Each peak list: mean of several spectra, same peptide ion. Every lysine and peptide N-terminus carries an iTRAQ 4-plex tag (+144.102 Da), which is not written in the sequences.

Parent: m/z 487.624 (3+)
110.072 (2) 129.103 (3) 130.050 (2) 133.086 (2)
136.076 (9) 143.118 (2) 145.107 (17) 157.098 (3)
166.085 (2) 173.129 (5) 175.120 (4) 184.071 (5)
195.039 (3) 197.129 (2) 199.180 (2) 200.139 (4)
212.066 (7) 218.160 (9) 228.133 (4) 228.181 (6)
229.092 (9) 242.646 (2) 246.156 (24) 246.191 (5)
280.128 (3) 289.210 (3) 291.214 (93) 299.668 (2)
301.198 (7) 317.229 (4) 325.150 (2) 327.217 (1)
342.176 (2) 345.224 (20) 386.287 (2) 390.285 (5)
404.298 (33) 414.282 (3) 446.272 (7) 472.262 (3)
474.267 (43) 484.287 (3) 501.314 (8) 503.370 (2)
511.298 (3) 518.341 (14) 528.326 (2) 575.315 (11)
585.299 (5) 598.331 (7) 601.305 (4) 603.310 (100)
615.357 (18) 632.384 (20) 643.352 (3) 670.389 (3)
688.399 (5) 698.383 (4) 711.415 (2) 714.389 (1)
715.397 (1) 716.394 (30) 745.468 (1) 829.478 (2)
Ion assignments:
  145.107 intact tag
  200.139 int IN-CO
  218.160 a1
  228.133 int IN
  229.092 int NN
  246.156 b1
  291.214 y1
  317.229 a2
  327.217 b2-H2O
  342.176 int INN
  345.224 b2
  386.287 y2-H2O
  404.298 y2
  446.272 a3
  474.267 b3
  501.314 y3-NH3
  518.341 y3
  575.315 a4
  585.299 b4-H2O
  603.310 b4
  615.357 y4-NH3
  632.384 y4
  688.399 a5
  698.383 b5-H2O
  716.394 b5
  745.468 y5
  829.478 b6
Putative IDs:
#1 TVEELINNLK | 99%
PTMs: only the fixed ones
Share of listed intensity explained: 80%
Bonds covered: 9 of 9
Residues the ladder does not order: none

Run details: Organism of origin: Plasmodium falciparum. Fragmentation technique: HCD.